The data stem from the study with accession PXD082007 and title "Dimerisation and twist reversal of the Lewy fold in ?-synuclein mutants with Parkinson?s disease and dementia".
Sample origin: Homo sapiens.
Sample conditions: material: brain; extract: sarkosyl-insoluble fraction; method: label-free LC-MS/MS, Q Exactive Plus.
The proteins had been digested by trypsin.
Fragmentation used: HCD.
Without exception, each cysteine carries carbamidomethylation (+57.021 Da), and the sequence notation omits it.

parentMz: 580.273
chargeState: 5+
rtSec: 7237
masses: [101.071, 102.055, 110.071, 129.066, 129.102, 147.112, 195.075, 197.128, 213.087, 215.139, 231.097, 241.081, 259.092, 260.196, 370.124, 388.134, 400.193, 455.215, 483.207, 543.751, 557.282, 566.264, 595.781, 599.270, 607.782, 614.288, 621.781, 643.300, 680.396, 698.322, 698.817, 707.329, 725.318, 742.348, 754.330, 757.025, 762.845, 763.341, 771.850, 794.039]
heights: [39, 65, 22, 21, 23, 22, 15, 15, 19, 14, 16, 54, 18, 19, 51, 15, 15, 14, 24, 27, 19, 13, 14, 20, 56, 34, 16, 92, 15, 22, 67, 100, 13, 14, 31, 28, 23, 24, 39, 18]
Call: EEELQDVRDQLEQAQEERDCHLK [confident]
PTMs: only the fixed ones
Monoisotopic mass: 2896.3257 Da
Backbone bonds with an ion: 12 of 22
Source protein: GRIP1-associated protein 1 (GRIPAP1, Q4V328)
Position in protein: 562-584
Species: Homo sapiens
Observed mass: 2896.329 Da
Order not shown by the fragments: L4-Q5, D6-Q10, E16-D19, C20-H21
Ions assigned:
101.071  Imm-Q
102.055  a1
110.071  Imm-H
129.102  y1-H2O
147.112  y1
231.097  a2
241.081  b2-H2O
259.092  b2
260.196  y2
370.124  b3-H2O
388.134  b3
400.193  int RDQ
483.207  b4-H2O
543.751  y8 2+
557.282  y4
599.270  y9-NH3 2+
607.782  y9 2+
621.781  b10 2+
643.300  y10 2+
698.322  y11-H2O 2+
698.817  y11-NH3 2+
707.329  y11 2+
757.025  y18 3+
762.845  y12-H2O 2+
763.341  y12-NH3 2+
771.850  y12 2+